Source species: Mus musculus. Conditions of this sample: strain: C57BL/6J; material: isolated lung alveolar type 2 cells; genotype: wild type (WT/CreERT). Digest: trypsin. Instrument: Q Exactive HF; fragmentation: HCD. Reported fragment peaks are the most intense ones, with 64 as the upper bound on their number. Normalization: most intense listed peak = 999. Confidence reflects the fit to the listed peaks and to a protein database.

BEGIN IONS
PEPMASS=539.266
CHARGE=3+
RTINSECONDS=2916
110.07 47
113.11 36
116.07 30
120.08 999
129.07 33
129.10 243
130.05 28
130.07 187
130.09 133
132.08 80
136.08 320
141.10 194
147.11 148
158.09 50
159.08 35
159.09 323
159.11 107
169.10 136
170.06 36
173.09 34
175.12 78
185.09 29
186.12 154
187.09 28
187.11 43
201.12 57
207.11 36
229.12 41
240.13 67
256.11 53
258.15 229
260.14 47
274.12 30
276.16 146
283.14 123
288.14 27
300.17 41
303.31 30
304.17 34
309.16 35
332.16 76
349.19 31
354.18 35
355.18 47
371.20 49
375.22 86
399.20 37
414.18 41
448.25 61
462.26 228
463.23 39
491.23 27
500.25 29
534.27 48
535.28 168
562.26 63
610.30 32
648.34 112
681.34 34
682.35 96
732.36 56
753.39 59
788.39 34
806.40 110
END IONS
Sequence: (+57.02)-FYKNAEGTWSVEK (prob. 50%) or FYK(+57.02)NAEGTWSVEK (prob. 25%)
Fragment assignments (first sequence): 120.08 (imm F), 159.09 (imm W), 136.08 (imm Y), 129.10 (y1-H2O), 258.15 (y2-H2O), 462.26 (y4), 147.11 (y1), 276.16 (y2), 169.10 (int(SV-H2O)), 130.09 (y1-NH3), 648.34 (y5), 806.40 (y7), 159.11 (int(SV-CO)), 375.22 (y3), 201.12 (int(VE-CO)), 256.11 (int(WS-H2O)), 260.14 (int(TW-CO)), 187.11 (int(SV)), 229.12 (int(VE)), 159.08 (int(GT)), 681.34 (b5), 788.39 (y7-H2O), 610.30 (b4), 274.12 (int(WS)), 288.14 (int(TW))